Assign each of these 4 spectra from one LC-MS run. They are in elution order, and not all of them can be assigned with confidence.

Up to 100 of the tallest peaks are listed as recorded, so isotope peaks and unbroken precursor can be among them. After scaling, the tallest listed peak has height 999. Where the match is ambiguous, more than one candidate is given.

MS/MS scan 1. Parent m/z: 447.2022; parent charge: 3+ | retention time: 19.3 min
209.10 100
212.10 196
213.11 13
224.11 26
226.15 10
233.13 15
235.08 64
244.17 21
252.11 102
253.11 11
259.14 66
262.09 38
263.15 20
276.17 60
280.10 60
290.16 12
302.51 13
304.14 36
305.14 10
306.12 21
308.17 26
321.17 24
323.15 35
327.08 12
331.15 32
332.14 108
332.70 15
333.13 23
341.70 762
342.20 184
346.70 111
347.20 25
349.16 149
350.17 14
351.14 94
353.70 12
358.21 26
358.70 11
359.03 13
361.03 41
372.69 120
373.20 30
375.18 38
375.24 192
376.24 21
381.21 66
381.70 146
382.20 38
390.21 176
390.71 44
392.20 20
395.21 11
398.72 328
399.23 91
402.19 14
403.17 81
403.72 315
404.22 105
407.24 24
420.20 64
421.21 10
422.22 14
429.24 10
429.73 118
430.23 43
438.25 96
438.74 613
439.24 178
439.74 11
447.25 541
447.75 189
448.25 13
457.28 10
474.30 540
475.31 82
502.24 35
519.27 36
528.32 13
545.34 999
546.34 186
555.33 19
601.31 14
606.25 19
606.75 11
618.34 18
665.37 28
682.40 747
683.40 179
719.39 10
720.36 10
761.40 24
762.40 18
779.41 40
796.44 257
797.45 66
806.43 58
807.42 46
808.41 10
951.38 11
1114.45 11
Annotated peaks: y2 244.17; y3 407.24; y5²⁺ 308.17; y7 951.38; y8 1114.45; y9²⁺ 606.25; b2 226.15; b4²⁺ 306.12; y9²⁺ M+1 606.75
Leading candidate: KPYC(+119.00)NAHYPK
Match probability: 35%
Competing matches: something else, 65%

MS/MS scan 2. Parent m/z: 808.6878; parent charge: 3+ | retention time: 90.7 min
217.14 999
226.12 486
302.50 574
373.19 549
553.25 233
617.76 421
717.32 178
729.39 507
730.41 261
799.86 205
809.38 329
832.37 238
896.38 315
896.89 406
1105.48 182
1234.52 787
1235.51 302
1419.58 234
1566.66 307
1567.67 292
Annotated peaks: y6 729.39; y8 1234.52; y8²⁺ 617.76; y11 1419.58; y12 1566.66; y14²⁺ 896.38; b3 373.19; a2 217.14; internal PQ 226.12; y14²⁺ M+1 896.89; y8 M+1 1235.51; y12 M+1 1567.67
Leading candidate: MIQMEPQFGGAPC(+305.07)PETVQR
Match probability: 40%
Competing matches: something else, 60%

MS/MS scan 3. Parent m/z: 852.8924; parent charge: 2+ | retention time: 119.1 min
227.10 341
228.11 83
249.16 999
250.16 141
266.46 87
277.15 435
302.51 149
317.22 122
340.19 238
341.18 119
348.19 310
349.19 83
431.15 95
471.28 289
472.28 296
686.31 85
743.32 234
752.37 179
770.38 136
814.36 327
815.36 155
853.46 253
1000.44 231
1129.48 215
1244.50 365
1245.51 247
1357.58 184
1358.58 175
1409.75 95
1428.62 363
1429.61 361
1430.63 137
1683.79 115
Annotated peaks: y3 317.22; y5 686.31; y6 743.32; y7 814.36; y8 1000.44; y9 1129.48; y10 1244.50; y11 1357.58; y12 1428.62; b2 277.15; b3 348.19; a2 249.16; a2 M+1 250.16; y7 M+1 815.36; y10 M+1 1245.51; y11 M+1 1358.58; y12 M+1 1429.61
Leading candidate: YIALDEWAGC(+119.00)FGIK
Match probability: 85%
Competing matches: something else, 15%

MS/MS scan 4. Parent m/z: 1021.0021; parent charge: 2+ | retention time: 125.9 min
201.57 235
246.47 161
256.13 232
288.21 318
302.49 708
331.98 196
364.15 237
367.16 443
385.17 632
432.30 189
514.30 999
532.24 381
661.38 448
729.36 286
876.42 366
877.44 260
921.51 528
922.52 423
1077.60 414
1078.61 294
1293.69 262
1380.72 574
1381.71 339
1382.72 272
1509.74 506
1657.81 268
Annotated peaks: y2 288.21; y4 514.30; y5 661.38; y7 921.51; y9 1077.60; y11 1293.69; y12 1380.72; y13 1509.74; b3 256.13; b4 385.17; b5 532.24; b4-H2O 367.16; internal SEF 364.15; y7 M+1 922.52; y9 M+1 1078.61
Leading candidate: (+26.02)-AASEFESSEGVFLFPELR
Match probability: 90%

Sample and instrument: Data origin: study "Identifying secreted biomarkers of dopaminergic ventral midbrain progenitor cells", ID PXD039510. The material is from Homo sapiens. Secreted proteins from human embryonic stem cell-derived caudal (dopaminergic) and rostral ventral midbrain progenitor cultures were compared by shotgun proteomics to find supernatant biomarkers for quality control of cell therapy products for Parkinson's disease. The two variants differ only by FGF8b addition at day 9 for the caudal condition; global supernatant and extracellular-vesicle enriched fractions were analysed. Sample conditions: method: label-free LC-MS/MS, Q Exactive HF-X. Proteins were subjected to digestion with trypsin. Fragmentation type: HCD.